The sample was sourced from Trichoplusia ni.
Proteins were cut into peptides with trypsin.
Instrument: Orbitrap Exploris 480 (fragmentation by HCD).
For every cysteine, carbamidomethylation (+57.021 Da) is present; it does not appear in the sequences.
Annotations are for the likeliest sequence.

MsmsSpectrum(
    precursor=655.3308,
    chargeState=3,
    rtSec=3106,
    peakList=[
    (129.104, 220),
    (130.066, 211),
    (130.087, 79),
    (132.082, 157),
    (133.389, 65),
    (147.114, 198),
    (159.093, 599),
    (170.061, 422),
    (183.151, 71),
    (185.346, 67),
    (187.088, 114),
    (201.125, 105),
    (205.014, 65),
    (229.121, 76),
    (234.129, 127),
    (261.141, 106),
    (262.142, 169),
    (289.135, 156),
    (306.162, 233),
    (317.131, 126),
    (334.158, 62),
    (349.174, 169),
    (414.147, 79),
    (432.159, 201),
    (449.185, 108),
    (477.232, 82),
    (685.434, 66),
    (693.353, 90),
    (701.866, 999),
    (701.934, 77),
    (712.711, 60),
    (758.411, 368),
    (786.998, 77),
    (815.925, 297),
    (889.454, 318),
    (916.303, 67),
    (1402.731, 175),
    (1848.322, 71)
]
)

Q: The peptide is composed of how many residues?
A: 16 residues.

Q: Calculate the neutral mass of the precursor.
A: 1962.971 Da, from (m/z − 1.00728) × 3.

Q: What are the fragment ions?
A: y12 2+ (701.866), W immonium (159.093), y13 2+ (758.411), y15 2+ (889.454), y14 2+ (815.925), a2 (306.162), y1-H2O (129.104), y1 (147.114), y12 (1402.731), y2 (262.142), y3 (349.174), b3 (449.185), int SL (201.125), y12-NH3 2+ (693.353), y4 (477.232), y1-NH3 (130.087), int DI (229.121), b2 (334.158)

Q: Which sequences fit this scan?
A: WFDIPLTREESLQSDK 99%